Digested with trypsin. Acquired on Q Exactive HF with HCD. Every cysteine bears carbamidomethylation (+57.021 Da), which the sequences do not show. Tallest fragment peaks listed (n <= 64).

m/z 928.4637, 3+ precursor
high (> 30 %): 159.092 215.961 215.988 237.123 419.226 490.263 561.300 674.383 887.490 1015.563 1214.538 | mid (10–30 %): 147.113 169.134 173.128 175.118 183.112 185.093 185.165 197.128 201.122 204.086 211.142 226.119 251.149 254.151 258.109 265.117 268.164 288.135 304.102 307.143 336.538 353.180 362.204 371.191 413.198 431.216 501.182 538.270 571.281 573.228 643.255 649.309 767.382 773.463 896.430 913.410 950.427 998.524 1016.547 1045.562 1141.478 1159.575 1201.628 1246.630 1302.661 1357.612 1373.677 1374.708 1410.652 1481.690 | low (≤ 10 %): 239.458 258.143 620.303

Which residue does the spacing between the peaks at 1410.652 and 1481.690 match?
The observed gap, 71.038, agrees with the residue mass of alanine (A), 71.037.

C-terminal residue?
It is lysine (K).

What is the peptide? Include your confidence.
* TYPEWHVATEPVATWQNVLAAGSQK (very strong, 99%)

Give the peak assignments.
237.123 a2; 674.383 y7; 887.490 y9; 159.092 imm. W; 490.263 y5; 561.300 y6; 1015.563 y10; 419.226 y4; 1214.538 b10; 1201.628 y11; 169.134 internal-PV-CO; 649.309 internal-PEWHV; 1481.690 b13; 147.113 y1; 265.117 b2; 362.204 y3; 998.524 y10-NH3; 1302.661 y12; 913.410 b7; 773.463 y8; 1410.652 b12; 288.135 internal-TW; 197.128 internal-PV; 268.164 internal-PVA; 258.143 y2-NH3